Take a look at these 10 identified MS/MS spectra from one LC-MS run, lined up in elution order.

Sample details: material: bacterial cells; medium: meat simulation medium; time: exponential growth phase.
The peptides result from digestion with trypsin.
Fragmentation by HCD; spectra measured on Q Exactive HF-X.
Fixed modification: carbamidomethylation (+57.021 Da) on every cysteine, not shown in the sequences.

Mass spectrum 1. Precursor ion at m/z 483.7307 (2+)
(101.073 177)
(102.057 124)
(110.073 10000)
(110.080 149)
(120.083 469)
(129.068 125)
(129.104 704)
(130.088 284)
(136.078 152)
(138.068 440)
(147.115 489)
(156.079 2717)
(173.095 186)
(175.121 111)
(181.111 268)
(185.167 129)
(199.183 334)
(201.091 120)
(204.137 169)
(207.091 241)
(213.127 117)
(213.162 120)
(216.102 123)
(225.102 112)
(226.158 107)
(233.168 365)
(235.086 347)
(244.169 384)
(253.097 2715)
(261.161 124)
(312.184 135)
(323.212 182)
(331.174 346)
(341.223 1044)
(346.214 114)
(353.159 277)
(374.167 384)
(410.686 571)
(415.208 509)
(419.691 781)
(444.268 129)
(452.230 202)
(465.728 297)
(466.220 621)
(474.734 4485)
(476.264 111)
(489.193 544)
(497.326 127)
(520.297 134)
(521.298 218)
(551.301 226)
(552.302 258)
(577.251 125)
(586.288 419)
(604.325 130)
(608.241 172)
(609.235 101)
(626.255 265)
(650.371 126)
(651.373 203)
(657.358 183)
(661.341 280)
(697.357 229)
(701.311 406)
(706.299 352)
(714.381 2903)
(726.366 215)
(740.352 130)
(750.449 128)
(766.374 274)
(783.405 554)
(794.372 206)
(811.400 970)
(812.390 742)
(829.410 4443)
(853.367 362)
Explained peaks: {"y1-18": 129.104, "y1": 147.115, "imm. F": 120.083, "a2": 233.168, "y7": 853.367, "y6": 706.299, "y1-17": 130.088, "y2": 204.137, "y5": 577.251, "b2": 261.161, "imm. E": 102.057}
Best hit: IFEDEEGK
Conf.: high
Mods: none | Molecular formula: C42H63N9O17 | Theoretical neutral mass: 965.4342 Da | Protein match: D-aminoacyl-tRNA deacylase (dtd, A0A1D2KIP3) | Precursor neutral mass: 965.447 Da

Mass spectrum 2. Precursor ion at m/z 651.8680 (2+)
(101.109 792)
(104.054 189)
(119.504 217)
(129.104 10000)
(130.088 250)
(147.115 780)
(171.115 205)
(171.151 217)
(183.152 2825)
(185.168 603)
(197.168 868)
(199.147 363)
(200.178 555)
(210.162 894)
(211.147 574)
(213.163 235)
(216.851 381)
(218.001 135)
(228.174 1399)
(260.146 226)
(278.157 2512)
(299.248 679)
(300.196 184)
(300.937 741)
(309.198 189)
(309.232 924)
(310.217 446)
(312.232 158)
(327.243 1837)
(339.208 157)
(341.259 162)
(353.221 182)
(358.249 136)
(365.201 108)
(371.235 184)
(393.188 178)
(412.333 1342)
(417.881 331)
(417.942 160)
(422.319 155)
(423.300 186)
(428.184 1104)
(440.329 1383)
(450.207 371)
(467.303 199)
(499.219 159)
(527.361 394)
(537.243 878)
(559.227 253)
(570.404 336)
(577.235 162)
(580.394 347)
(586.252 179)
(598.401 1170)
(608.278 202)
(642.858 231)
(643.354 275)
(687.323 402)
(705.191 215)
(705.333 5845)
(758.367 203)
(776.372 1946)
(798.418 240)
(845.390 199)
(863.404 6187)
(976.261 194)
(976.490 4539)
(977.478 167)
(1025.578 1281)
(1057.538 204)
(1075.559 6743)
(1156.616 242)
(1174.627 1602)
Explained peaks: {"y1-18": 129.104, "y11": 1075.559, "y9": 863.404, "y7": 705.333, "y10": 976.490, "y2": 278.157, "y8": 776.372, "b3": 327.243, "y12": 1174.627, "b2": 228.174, "b4": 440.329, "a4": 412.333, "b11": 1025.578, "b6": 598.401, "int. PASGD": 428.184, "b3-18": 309.232, "b2-18": 210.162, "y5": 537.243, "a1": 101.109, "y1": 147.115, "a3": 299.248, "int. VI-28": 185.168, "b2-17": 211.147, "a2": 200.178, "b3-17": 310.217, "y7-18": 687.323, "b5": 527.361, "y4": 450.207, "int. VV": 199.147, "b6-18": 580.394, "a6": 570.404, "precursor-17^2": 643.354, "int. PASGDM": 559.227, "y1-17": 130.088, "b12": 1156.616, "int. VI": 213.163, "precursor-18^2": 642.858, "y2-18": 260.146, "int. VV-28": 171.151, "y8-18": 758.367, "y6": 608.278, "y9-18": 845.390, "imm. M": 104.054, "b4-17": 423.300, "int. VISA": 371.235, "int. VIS": 300.196, "y3": 393.188, "int. VVI": 312.232, "b4-18": 422.319}
Best hit: KVVISAPASGDMK
Conf.: very high
Mods: none | Molecular formula: C56H99N15O18S | Theoretical neutral mass: 1301.7013 Da | Precursor neutral mass: 1301.721 Da

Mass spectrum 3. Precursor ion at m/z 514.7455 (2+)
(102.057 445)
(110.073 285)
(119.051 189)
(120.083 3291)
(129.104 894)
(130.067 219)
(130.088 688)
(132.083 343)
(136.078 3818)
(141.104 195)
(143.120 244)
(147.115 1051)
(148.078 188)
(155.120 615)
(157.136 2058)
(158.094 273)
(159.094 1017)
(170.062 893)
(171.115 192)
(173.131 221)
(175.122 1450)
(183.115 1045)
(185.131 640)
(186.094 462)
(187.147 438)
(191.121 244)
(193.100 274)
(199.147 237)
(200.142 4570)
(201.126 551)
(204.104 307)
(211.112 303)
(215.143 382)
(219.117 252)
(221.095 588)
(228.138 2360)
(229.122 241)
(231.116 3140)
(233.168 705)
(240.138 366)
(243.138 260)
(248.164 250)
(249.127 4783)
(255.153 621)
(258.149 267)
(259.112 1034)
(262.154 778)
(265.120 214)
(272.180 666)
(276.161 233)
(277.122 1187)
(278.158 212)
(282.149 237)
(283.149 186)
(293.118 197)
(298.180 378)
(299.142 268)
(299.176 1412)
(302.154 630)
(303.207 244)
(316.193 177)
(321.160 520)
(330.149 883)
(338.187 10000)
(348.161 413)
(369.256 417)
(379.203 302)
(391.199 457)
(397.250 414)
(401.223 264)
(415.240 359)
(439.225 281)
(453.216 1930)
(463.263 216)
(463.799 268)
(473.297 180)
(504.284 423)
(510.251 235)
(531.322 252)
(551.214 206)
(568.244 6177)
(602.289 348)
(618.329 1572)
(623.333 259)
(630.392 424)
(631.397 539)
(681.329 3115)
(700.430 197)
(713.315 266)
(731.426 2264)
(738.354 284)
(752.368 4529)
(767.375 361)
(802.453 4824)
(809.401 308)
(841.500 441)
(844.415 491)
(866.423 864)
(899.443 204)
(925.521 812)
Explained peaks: {"y2": 338.187, "y4": 568.244, "a2": 249.127, "y6": 752.368, "imm. Y": 136.078, "imm. F": 120.083, "y5": 681.329, "int. AI-28": 157.136, "y3": 453.216, "y1": 175.122, "b2": 277.122, "b2-18": 259.112, "b3-18": 330.149, "int. AI": 185.131, "int. ID-28": 201.126, "y2-17": 321.160, "a1": 102.057, "b3": 348.161, "y1-17": 158.094, "int. FA": 219.117, "int. FA-28": 191.121, "int. ID": 229.122, "y4-17": 551.214, "y7": 899.443}
Best hit: EFAIDDYR
Conf.: very high
Mods: none | Molecular formula: C46H65N11O16 | Theoretical neutral mass: 1027.4611 Da | Precursor neutral mass: 1027.476 Da
Probable second peptide in the scan: YGADLMTMK (2+), giving y1 147.115, b2 221.095, y2 278.158, y4 510.251, y5 623.333, y7 809.401, y8 866.423

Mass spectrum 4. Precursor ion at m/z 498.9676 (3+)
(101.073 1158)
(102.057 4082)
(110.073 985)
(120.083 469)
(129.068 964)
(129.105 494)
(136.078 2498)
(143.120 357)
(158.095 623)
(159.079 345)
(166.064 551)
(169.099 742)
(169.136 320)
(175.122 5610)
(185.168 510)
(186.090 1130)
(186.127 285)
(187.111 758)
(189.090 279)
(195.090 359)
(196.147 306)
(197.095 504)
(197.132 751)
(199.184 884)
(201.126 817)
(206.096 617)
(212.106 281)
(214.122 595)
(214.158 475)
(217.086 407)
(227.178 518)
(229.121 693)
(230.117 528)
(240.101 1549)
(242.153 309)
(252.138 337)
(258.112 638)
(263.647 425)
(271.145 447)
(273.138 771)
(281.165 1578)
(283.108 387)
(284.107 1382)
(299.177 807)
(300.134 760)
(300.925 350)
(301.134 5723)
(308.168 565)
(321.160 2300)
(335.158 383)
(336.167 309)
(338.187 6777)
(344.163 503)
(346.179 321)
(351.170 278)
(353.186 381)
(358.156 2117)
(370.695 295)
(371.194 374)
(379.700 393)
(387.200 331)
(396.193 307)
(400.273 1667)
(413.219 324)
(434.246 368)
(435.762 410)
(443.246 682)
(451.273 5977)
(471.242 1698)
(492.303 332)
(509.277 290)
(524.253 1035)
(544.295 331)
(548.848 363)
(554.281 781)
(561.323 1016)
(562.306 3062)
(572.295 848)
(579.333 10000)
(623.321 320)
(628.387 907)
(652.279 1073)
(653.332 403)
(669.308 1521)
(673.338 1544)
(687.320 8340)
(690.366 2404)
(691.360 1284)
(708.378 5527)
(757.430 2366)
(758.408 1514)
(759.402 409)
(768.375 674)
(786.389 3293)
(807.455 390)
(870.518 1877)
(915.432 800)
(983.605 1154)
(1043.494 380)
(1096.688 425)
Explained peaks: {"y1": 175.122, "imm. E": 102.057, "y6": 757.430, "y7": 870.518, "y3": 400.273, "imm. Q": 101.073, "y8": 983.605, "y5": 628.387, "y1-17": 158.095, "b2": 214.122, "b2-17": 197.095, "b3": 271.145, "y9": 1096.688, "y7^2": 435.762, "y9^2": 548.848, "y8^2": 492.303, "a2": 186.127}
Best hit: VNGQLLIEEVPKR
Conf.: high
Mods: none | Molecular formula: C66H115N19O20 | Theoretical neutral mass: 1493.8566 Da | Protein match: Anti-sigma factor antagonist (rsbV, A0A1D2K883) | Precursor neutral mass: 1493.881 Da

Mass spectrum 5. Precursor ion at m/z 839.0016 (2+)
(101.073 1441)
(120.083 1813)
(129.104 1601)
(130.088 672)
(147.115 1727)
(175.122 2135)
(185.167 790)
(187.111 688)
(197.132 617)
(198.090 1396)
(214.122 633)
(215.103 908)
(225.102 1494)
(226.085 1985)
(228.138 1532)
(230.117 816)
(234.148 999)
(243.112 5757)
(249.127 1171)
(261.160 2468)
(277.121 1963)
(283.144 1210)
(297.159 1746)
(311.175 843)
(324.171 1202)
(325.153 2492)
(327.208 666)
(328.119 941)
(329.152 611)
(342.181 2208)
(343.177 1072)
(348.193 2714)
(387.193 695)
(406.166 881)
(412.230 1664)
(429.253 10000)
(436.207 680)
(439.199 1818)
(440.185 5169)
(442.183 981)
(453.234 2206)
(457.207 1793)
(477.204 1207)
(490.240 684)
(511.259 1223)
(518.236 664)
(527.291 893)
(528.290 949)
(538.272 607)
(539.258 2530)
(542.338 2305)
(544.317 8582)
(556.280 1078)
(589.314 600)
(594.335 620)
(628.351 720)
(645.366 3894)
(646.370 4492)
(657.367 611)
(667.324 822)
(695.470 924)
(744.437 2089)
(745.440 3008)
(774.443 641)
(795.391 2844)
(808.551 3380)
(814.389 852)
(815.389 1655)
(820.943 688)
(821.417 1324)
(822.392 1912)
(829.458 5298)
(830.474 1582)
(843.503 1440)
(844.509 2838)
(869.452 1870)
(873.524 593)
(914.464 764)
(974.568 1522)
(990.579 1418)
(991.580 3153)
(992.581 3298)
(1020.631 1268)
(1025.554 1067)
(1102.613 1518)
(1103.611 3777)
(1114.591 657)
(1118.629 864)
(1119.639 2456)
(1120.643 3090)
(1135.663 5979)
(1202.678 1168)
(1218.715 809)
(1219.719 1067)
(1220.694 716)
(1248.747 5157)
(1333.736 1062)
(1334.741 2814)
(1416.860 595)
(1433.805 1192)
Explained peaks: {"y4": 429.253, "b11": 1135.663, "b12": 1248.747, "b8": 808.551, "y2": 261.160, "y5": 542.338, "y8": 869.452, "y1": 147.115, "y4-17": 412.230, "y1-18": 129.104, "int. GVA": 228.138, "b10": 1020.631, "int. PAN": 283.144, "int. PDD": 328.119, "b7": 695.470, "b11-17": 1118.629, "y1-17": 130.088, "int. GVAV": 327.208, "y6": 657.367}
Best hit: RGVAVVIIPDDIPANK
Conf.: high
Mods: none | Molecular formula: C75H129N21O22 | Theoretical neutral mass: 1675.9621 Da | Precursor neutral mass: 1675.989 Da
Probable second peptide in the scan: QNVDVQFVVTPVNSK (2+), giving y2 234.148, b2 243.112, b3 342.181, y3 348.193, b4 457.207, y5 544.317, b5 556.280, y6 645.366, y7 744.437, y8 843.503, y9 990.579

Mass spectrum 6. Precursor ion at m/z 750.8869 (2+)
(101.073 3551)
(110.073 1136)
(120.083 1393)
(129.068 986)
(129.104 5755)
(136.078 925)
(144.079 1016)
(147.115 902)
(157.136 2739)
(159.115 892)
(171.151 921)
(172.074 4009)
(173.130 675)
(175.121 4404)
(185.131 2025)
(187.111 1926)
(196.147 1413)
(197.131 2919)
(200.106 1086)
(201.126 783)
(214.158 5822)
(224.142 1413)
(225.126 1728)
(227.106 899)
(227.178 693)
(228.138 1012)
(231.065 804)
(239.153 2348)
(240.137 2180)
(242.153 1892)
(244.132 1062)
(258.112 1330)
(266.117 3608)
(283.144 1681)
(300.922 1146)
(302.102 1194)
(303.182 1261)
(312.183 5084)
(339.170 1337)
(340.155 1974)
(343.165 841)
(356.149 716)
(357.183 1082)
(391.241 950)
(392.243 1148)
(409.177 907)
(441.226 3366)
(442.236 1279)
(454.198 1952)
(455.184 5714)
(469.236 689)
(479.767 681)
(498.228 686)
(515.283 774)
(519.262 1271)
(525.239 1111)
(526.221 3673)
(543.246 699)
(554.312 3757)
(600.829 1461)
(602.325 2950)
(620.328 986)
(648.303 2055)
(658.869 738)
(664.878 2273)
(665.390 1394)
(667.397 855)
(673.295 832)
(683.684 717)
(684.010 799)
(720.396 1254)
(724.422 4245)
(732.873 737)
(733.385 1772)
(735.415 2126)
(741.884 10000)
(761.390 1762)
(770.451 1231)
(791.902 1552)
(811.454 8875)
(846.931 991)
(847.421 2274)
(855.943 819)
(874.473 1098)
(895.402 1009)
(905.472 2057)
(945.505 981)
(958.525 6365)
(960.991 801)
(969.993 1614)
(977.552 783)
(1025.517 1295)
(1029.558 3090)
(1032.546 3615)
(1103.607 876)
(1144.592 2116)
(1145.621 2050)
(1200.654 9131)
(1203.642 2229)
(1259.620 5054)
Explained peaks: {"precursor-18^2": 741.884, "y7": 811.454, "y8": 958.525, "a2": 214.158, "b4-17": 455.184, "y2": 312.183, "y11": 1259.620, "y1": 175.121, "y6": 724.422, "y4": 554.312, "b5-17": 526.221, "a1": 101.073, "y3": 441.226, "y9": 1029.558, "y10": 1144.592, "b3-17": 340.155, "b4-18": 454.198, "b2": 242.153, "b2-17": 225.126, "b2-18": 224.142, "imm. F": 120.083, "b3-18": 339.170, "int. DDA": 302.102, "imm. H": 110.073, "b5-18": 525.239, "b3": 357.183, "y5": 667.397, "b6-17": 673.295, "int. DD": 231.065, "y9^2": 515.283, "b5": 543.246, "int. II": 227.178, "y8^2": 479.767}
Best hit: QLDDAFSGIIEHR
Conf.: very high
Mods: none | Molecular formula: C65H101N19O22 | Theoretical neutral mass: 1499.7369 Da | Protein match: 5-amino-6-ribitylamino-2,4(1H, 3H)-pyrimidinedione 5'-phosphate phosphatase (Promiscuous) (ribZC, A0A1D2KYN2) | Precursor neutral mass: 1499.759 Da
Probable second peptide in the scan: LAQEVQGNEHISALIESEQR (3+), giving b2 185.131, y2 303.182, b4 442.236, y4 519.262, y5 648.303, y6 761.390, y7 874.473, y9 1032.546

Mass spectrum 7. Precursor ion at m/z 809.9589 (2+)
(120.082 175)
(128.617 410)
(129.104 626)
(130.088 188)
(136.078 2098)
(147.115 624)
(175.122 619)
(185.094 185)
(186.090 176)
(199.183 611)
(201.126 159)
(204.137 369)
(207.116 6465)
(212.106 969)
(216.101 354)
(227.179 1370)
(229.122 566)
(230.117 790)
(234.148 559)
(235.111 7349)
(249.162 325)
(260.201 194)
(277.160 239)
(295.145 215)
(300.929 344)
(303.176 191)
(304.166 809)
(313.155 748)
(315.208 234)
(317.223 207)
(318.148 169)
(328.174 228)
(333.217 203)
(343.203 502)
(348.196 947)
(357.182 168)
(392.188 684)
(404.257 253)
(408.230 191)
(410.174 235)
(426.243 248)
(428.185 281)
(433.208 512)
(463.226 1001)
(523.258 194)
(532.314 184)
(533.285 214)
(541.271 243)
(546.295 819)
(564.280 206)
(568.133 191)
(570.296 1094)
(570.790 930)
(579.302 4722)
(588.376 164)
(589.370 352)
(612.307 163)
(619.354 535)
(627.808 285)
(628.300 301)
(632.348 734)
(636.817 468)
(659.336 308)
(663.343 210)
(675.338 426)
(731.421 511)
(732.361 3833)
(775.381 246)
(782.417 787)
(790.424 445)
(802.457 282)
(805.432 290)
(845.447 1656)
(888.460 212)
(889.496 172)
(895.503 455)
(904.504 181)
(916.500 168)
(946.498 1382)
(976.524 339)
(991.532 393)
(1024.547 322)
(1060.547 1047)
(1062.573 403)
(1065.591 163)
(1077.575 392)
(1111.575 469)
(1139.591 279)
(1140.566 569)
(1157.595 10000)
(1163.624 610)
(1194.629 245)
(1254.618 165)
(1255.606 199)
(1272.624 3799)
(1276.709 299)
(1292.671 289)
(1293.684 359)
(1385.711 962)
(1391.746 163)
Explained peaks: {"b3-18": 212.106, "b3": 230.117, "y1-18": 129.104, "y1": 147.115, "y12": 1163.624, "b4": 343.203, "y11": 1062.573, "y10": 991.532, "y2": 204.137, "y13": 1276.709, "y8": 805.432, "a4": 315.208, "y3": 317.223, "y1-17": 130.088, "y9": 904.504}
Best hit: TGALLTASVCSGAIIGK
Conf.: high
Mods: only the fixed ones | Molecular formula: C69H123N19O23S | Theoretical neutral mass: 1617.8760 Da | Precursor neutral mass: 1617.903 Da
Probable second peptide in the scan: AYIDPNTLGELEER (2+), giving y1 175.122, b2 235.111, y2 304.166, b3 348.196, y3 433.208, b4 463.226, y4 546.295, y5 675.338, y6 732.361, y7 845.447, b8 888.460, y8 946.498, y9 1060.547, y10 1157.595, y11 1272.624, y12 1385.711

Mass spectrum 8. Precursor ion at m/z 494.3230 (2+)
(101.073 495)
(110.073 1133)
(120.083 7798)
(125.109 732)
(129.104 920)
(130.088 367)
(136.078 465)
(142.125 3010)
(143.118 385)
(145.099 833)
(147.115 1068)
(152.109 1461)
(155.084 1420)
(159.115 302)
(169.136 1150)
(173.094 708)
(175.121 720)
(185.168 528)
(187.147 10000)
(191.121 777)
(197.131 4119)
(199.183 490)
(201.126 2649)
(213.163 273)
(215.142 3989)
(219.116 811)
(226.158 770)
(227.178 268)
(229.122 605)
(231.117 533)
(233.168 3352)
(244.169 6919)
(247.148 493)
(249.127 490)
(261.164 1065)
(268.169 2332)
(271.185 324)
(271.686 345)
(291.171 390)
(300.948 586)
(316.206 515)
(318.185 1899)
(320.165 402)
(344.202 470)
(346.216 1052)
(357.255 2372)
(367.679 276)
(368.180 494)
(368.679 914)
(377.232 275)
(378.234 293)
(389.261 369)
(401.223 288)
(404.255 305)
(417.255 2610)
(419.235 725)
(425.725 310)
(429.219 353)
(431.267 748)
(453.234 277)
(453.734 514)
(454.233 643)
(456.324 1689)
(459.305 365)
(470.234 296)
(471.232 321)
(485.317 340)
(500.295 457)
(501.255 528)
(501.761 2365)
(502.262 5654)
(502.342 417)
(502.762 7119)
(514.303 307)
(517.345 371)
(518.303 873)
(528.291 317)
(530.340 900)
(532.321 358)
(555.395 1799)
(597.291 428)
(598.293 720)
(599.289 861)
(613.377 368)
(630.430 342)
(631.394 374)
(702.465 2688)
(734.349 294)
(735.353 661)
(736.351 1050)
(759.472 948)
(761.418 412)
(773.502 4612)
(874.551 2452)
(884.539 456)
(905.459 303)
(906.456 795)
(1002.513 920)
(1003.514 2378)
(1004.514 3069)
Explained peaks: {"a2": 187.147, "imm. F": 120.083, "y2": 244.169, "y7": 773.502, "b2-18": 197.131, "b2": 215.142, "y6": 702.465, "int. AFVV": 417.255, "y8": 874.551, "y3": 357.255, "b3-18": 268.169, "int. AFV": 318.185, "y5": 555.395, "y4": 456.324, "int. TA-18": 155.084, "y1": 147.115, "int. FVV": 346.216, "y1-18": 129.104, "int. TA-28": 145.099, "int. AF": 219.116, "int. AF-28": 191.121, "y2-18": 226.158, "int. TAFV": 419.235, "int. TA": 173.094, "int. VL-28": 185.168, "int. FV": 247.148, "int. TAF": 320.165, "b6": 631.394, "b6-18": 613.377, "y1-17": 130.088, "int. FVVL": 459.305, "b5": 532.321, "precursor-18^2": 485.317, "int. VL": 213.163}
Best hit: LTAFVVLPK
Conf.: very high
Mods: none | Molecular formula: C49H82N10O11 | Theoretical neutral mass: 986.6165 Da | Protein match: Phage major capsid protein (CNY62_02465, A0A291BVU1) | Precursor neutral mass: 986.631 Da

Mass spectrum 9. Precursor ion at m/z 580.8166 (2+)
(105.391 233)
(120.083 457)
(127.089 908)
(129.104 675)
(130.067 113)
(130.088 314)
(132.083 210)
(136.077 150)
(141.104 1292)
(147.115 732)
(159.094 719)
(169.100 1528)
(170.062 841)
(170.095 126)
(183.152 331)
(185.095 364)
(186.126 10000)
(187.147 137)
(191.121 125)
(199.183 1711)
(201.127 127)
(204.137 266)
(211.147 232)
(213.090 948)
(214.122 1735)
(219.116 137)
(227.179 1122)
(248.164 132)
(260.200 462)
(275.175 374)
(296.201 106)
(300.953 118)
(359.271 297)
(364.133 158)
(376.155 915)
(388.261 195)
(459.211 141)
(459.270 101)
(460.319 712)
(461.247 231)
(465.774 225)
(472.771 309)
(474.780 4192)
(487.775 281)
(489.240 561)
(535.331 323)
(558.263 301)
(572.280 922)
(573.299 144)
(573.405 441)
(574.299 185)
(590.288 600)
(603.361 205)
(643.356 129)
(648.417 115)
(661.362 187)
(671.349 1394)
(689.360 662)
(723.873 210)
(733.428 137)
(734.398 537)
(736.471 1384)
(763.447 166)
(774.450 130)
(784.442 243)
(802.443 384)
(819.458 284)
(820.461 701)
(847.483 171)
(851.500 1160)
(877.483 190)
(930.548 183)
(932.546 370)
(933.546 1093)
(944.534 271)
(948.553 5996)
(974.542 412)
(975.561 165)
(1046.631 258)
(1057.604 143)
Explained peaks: {"y2-18": 186.126, "y1": 147.115, "imm. W": 159.094, "y1-18": 129.104, "imm. F": 120.083, "y9": 974.542, "y3": 275.175, "y5": 535.331, "y1-17": 130.088, "y9^2": 487.775, "y2": 204.137, "y4": 388.261, "y8": 877.483, "y7": 763.447, "y6": 648.417}
Best hit: WPNDIFIAGK
Conf.: high
Mods: none | Molecular formula: C56H81N13O14 | Theoretical neutral mass: 1159.6026 Da | Protein match: Bifunctional ligase/repressor BirA (birA, A0A1D2KUW8) | Precursor neutral mass: 1159.619 Da

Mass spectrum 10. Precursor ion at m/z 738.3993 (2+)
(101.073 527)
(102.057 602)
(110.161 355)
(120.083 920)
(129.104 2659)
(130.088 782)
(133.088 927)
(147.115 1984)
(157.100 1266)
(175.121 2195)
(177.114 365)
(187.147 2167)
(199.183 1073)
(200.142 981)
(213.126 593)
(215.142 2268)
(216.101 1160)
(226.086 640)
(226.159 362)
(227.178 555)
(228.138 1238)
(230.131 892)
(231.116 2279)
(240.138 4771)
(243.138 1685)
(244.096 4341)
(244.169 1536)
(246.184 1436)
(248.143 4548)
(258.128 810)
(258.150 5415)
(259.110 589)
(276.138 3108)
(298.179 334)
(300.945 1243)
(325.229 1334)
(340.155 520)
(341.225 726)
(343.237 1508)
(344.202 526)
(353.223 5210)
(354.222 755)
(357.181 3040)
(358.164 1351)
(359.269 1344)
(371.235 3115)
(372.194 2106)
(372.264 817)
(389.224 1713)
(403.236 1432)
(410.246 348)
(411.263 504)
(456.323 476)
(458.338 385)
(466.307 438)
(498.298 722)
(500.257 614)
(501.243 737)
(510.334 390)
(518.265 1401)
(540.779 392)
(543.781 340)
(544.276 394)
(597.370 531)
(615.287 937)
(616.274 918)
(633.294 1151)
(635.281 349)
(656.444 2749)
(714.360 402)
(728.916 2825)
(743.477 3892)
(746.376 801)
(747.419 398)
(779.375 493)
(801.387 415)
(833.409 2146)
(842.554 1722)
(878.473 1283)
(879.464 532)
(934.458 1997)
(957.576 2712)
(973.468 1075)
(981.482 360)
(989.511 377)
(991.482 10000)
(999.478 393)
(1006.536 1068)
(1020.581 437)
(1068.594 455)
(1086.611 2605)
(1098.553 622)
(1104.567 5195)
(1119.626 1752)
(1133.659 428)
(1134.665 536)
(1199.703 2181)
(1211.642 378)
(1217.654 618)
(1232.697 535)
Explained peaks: {"b2": 244.096, "b3": 357.181, "y1-18": 129.104, "y1": 147.115, "y9": 1119.626, "y2": 244.169, "y7": 878.473, "a2": 216.101, "y8": 1006.536, "y3": 372.264, "y1-17": 130.088, "b2-18": 226.086, "imm. E": 102.057, "y10": 1232.697, "imm. Q": 101.073, "b3-17": 340.155, "y6": 747.419, "y8-17": 989.511, "y2-18": 226.159}
Best hit: NEILQMMMIKPK
Conf.: high
Mods: none | Molecular formula: C64H114N16O17S3 | Theoretical neutral mass: 1474.7710 Da | Protein match: Fe-S cluster assembly ATPase SufC (sufC, A0A291KH10) | Precursor neutral mass: 1474.784 Da
Probable second peptide in the scan: GVTIIGTSLDDIDR (2+), giving b2 157.100, y1 175.121, b3 258.150, b4 371.235, y3 403.236, y4 518.265, y5 633.294, y6 746.376, y7 833.409, y8 934.458, y9 991.482, y10 1104.567, y11 1217.654